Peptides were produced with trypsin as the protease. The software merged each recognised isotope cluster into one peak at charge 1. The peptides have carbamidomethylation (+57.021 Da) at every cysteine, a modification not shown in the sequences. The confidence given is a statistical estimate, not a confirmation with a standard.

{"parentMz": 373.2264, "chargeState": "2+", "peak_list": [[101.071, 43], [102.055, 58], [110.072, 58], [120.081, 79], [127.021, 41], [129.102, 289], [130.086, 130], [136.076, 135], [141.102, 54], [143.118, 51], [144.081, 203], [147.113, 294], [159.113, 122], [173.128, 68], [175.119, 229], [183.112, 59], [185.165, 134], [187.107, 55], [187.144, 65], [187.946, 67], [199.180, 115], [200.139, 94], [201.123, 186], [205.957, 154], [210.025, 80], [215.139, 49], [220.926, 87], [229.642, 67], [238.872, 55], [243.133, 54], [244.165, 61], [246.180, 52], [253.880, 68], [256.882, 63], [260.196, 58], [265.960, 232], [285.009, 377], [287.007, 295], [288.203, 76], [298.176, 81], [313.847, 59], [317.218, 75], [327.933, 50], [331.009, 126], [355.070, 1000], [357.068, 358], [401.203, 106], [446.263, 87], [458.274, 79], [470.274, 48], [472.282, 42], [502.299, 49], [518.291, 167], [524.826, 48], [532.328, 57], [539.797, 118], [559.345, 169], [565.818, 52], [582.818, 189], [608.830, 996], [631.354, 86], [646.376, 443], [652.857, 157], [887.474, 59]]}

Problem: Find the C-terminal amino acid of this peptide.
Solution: Residue: lysine (K).

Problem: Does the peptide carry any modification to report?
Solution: The answer is no.

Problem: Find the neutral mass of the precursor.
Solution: 744.438 Da; that is (m/z − 1.00728) times 2.

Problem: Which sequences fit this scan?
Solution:
1) VSIEAVK | 99%

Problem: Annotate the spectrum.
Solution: 102.055 Imm-E, 129.102 y_1-H2O, 130.086 y_1-NH3, 147.113 y_1, 159.113 a_2, 187.107 b_2, 246.180 y_2, 317.218 y_3, 446.263 y_4, 559.345 y_5, 646.376 y_6

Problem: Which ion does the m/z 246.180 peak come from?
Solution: At m/z 246.180 the ion is y_2, which denotes the last 2 residues (VK), charge 1+.

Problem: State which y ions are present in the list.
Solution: y1, y2, y3, y4, y5 and y6.